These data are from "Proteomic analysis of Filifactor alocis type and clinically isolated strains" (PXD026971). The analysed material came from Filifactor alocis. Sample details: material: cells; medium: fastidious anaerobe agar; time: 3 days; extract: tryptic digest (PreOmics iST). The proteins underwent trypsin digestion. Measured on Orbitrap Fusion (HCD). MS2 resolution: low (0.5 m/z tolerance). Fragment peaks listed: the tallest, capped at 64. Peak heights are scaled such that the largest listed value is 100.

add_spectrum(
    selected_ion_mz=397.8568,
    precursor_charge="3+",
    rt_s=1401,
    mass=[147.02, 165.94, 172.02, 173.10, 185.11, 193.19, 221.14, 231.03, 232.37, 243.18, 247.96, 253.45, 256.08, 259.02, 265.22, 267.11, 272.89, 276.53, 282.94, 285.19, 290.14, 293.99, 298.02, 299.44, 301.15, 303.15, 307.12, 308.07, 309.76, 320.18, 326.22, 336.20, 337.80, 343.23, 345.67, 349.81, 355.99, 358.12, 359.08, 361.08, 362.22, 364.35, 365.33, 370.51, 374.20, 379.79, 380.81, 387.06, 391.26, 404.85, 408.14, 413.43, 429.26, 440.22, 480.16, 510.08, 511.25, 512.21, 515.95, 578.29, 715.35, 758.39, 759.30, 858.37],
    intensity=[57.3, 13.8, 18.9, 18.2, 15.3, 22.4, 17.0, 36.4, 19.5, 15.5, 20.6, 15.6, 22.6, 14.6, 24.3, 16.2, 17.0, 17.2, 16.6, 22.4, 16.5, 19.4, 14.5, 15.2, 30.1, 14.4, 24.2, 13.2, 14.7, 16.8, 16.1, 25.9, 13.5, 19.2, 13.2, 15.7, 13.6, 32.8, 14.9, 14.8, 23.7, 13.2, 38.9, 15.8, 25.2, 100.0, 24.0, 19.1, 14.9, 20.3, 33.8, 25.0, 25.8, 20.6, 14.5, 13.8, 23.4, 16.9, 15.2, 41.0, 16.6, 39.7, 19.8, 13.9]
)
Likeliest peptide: NGYVSC(+57.02)HGGLK (prob. 0.99)
PTMs: carbamidomethylation on C6
Calculated mass: 1190.5502 Da
Intensity explained: 29%
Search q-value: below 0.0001
Protein: phosphoenolpyruvate carboxykinase (ATP) (HMPREF0389_01410, D6GTH2)
Organism: Filifactor alocis
Observed mass: 1190.549 Da
Order taken from the database: N1-G2, Y3-V4, G8-L10
Annotated peaks:
  147.02 y1+
  172.02 b2+
  243.18 y2-NH3+
  256.08 y5++
  307.12 a3+
  336.20 y6++
  374.20 y4+
  379.79 y7++
  429.26 y8++ or b8-H2O++
  511.25 y5+
  758.39 y7+
  759.30 y7+ isotope